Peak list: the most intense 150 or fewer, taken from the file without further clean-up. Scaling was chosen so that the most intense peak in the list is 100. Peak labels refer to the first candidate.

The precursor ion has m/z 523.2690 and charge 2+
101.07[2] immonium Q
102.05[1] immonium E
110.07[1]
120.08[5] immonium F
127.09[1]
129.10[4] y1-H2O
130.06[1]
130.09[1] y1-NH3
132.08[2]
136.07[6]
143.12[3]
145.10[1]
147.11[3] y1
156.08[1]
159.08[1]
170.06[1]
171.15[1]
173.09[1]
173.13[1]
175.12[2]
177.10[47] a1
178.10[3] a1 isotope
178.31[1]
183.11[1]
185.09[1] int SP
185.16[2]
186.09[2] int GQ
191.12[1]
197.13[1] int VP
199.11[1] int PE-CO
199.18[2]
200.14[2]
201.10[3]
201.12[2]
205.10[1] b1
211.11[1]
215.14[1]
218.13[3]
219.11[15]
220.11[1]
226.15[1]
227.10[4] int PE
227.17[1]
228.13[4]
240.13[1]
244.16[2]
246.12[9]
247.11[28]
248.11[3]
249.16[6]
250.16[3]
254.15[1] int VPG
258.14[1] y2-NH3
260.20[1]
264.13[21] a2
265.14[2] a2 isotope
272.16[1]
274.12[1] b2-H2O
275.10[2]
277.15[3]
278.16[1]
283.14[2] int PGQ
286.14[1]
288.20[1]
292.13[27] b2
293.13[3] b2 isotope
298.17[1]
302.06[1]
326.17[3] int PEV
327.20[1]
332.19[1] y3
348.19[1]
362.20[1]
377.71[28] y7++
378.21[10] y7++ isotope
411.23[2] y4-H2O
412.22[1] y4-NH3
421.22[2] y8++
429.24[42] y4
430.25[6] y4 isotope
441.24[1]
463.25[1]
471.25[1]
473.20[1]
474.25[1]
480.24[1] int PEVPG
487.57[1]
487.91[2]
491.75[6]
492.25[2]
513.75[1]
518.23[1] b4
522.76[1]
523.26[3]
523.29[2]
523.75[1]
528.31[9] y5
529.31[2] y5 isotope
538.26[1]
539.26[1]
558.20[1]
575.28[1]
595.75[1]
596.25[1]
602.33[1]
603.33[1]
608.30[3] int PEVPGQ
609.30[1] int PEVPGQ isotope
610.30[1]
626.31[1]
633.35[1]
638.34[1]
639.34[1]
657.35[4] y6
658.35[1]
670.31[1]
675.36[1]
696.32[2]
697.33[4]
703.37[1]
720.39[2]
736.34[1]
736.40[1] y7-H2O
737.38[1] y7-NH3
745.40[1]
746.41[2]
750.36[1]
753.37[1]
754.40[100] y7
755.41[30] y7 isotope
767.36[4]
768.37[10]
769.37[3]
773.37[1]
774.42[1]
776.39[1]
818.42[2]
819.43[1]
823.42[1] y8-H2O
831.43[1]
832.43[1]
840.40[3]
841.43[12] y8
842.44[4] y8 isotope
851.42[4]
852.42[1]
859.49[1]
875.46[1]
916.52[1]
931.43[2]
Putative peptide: [+57.0215]-FSPEVPGQK (85%)
Theoretical neutral mass: 1044.5240 Da
Mass error: -0.5 ppm
Explained intensity: 65%
Backbone bonds with an ion: 7 of 8
Protein's organism: Homo sapiens
Observed mass: 1044.523 Da

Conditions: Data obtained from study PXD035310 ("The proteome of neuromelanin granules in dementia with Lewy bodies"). The sample material stems from Homo sapiens. Protein cleavage by trypsin. Data were collected with HCD fragmentation on Orbitrap Fusion Lumos.